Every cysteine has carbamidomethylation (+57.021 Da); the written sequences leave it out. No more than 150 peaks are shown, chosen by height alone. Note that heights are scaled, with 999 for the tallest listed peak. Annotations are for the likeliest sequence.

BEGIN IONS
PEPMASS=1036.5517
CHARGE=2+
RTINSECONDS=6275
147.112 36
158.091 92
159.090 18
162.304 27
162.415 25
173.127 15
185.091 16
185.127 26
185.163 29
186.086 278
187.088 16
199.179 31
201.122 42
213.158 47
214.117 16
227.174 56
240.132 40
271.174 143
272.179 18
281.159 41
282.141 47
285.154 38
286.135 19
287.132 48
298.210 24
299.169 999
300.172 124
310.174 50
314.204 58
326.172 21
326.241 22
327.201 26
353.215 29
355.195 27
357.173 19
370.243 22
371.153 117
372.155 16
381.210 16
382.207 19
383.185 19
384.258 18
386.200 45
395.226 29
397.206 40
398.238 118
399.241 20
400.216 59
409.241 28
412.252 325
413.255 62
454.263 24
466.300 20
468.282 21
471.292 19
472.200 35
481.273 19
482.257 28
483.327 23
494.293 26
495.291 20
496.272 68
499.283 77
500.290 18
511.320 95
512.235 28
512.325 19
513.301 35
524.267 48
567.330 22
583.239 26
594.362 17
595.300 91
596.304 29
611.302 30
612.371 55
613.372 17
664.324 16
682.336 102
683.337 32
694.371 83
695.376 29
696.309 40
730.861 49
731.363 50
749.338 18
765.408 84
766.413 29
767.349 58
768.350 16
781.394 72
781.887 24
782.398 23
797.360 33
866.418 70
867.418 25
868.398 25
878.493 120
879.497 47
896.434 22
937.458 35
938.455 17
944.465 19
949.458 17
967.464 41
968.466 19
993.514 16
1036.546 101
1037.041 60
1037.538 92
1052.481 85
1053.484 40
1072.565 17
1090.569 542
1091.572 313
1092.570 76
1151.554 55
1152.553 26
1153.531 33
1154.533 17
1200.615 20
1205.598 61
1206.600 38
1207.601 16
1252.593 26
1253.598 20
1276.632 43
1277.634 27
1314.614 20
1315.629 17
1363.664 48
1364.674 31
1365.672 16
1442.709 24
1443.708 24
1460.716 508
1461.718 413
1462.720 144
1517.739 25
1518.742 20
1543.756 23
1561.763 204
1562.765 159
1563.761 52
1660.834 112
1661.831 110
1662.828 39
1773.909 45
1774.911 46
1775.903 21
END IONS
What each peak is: 147.112 y_1+, 310.174 y_2+, 409.241 y_3+, 524.267 y_4+, 595.300 y_5+, 694.371 y_6+, 765.408 y_7+, 878.493 y_8+, 993.514 y_9+, 1090.569 y_10+, 1205.598 y_11+, 1276.632 y_12+, 1363.664 y_13+, 682.336 y_13++, 1460.716 y_14+, 730.861 y_14++, 1561.763 y_15+, 1660.834 y_16+, 1773.909 y_17+, 186.086 b_2+, 299.169 b_3+, 412.252 b_4+, 511.320 b_5+, 612.371 b_6+, 1072.565 y_10-H2O+, 1442.709 y_14-H2O+, 1543.756 y_15-H2O+, 281.159 b_3-H2O+, 282.141 b_3-NH3+, 395.226 b_4-NH3+, 494.293 b_5-NH3+, 594.362 b_6-H2O+, 158.091 a_2+, 271.174 a_3+, 384.258 a_4+, 483.327 a_5+, 1036.546 precursor++, 173.127 int VT-CO, 185.091 int PS, 185.127 int AI, 185.163 int IV-CO, 199.179 int II-CO, 201.122 int VT, 213.158 int IV, 227.174 int II, 286.135 int TPS, 298.210 int AII, 314.204 int IVT, 326.241 int IIV, 357.173 int TPSA, 371.153 int PSAD, 397.206 int PDLA, 496.272 int PDLAV, 187.088 b_2+ isotope, 272.179 a_3+ isotope, 300.172 b_3+ isotope, 372.155 int PSAD isotope, 413.255 b_4+ isotope, 512.325 b_5+ isotope, 596.304 y_5+ isotope, 613.372 b_6+ isotope, 695.376 y_6+ isotope, 731.363 y_14++ isotope, 766.413 y_7+ isotope, 879.497 y_8+ isotope, 1037.041 precursor++ isotope, 1037.538 precursor++ 2nd isotope, 1091.572 y_10+ isotope, 1092.570 y_10+ 2nd isotope, 1206.600 y_11+ isotope, 1207.601 y_11+ 2nd isotope, 1277.634 y_12+ isotope, 1364.674 y_13+ isotope, 1365.672 y_13+ 2nd isotope, 1443.708 y_14-H2O+ isotope, 1461.718 y_14+ isotope, 1462.720 y_14+ 2nd isotope, 1562.765 y_15+ isotope, 1563.761 y_15+ 2nd isotope, 1661.831 y_16+ isotope, 1662.828 y_16+ 2nd isotope, 1774.911 y_17+ isotope, 1775.903 y_17+ 2nd isotope
ID: NAIIVTPSADPDLAVADVYK (confident, 99%)
Modifications: none | Molecular formula: C93H150N22O31 | Mass error: +2.5 ppm | Share of listed intensity explained: 78% | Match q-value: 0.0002 | Stretches of unproven order: N1-A2

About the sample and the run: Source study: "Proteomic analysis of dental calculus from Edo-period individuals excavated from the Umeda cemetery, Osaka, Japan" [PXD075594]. Conditions of this sample: organism: Homo sapiens; material: dental calculus (archaeological). Proteolysis: trypsin. MS instrument: Q Exactive Plus | fragmentation: HCD.